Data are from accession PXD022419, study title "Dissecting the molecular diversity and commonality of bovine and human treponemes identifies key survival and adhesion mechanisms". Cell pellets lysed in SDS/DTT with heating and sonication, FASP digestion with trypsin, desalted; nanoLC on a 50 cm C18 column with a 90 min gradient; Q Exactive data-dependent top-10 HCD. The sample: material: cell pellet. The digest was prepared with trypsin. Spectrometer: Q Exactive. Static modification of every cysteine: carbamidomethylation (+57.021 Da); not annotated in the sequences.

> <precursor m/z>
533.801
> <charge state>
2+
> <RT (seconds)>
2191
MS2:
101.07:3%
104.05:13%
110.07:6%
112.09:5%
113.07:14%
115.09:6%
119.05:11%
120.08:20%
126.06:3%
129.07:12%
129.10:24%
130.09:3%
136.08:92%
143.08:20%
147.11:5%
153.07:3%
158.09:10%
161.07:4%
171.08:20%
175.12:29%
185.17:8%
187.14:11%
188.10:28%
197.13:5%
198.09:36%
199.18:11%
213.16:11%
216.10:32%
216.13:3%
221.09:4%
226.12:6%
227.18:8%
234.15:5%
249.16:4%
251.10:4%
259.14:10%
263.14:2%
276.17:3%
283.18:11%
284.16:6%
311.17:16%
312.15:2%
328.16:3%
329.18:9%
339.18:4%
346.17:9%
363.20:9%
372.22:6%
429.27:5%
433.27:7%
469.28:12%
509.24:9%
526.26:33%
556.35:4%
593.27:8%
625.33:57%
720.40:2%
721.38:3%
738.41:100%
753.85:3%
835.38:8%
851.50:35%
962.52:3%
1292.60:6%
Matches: {"NTIIVYSTR": "secure, 99%"}
Explained intensity: 66%; From protein: MBL fold metallo-hydrolase (FUT82_13275, A0A0B7GRV1); Measured neutral mass: 1065.587 Da; Order taken from the database: N1-T2
Assignments: 112.09 imm R-NH3, 136.08 imm Y, 158.09 y1-NH3, 175.12 y1, 185.17 int IV-CO, 188.10 a2, 198.09 b2-H2O, 199.18 int II-CO, 213.16 int IV, 216.10 b2, 227.18 int II, 251.10 int YS, 259.14 y2-NH3, 263.14 int VY, 276.17 y2, 311.17 b3-H2O, 329.18 b3, 346.17 y3-NH3, 363.20 y3, 509.24 y4-NH3, 526.26 y4, 625.33 y5, 720.40 y6-H2O, 721.38 y6-NH3, 738.41 y6, 851.50 y7